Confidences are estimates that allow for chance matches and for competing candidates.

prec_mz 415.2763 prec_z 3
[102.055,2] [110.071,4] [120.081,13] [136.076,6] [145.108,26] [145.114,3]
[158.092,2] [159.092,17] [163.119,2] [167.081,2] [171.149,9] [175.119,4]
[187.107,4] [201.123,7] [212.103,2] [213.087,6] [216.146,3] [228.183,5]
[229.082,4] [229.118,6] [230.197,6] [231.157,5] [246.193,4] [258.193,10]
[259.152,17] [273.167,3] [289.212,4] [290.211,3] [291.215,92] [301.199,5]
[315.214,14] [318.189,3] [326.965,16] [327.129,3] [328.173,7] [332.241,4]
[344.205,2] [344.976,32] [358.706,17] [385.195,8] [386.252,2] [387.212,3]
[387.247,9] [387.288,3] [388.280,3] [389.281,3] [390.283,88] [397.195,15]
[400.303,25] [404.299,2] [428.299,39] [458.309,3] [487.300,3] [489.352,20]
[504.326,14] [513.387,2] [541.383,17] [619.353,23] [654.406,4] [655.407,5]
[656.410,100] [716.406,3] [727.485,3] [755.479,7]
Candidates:
1) (itraq4)-LGILDVVVK(itraq4), 90%
Elemental formula: C53[13C]6H106N12[15N]2O14
Theoretical neutral mass: 1242.8155 Da
Precursor error: -6.8 ppm
Backbone bonds with an ion: 8 of 8
Order not shown by the fragments: none
Explained peaks:
291.215,y(1) +K(itraq4)
390.283,y(2) +V
489.352,y(3) +V
258.193,b(1) +(itraq4)-L
315.214,b(2) +G
428.299,b(3) +I
541.383,b(4) +L
656.410,b(5) +D
755.479,b(6) +V
230.197,a(1)
400.303,a(3)
513.387,a(4)
727.485,a(6)
201.123,int LD-CO
229.118,int LD
145.108,tag ion

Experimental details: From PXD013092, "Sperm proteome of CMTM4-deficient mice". The sample was taken from Mus musculus. Sample details: material: sperm; itraq mix: Cmtm4 knockout and wild type. The enzyme used for digestion was trypsin. The measurements were made on Q Exactive.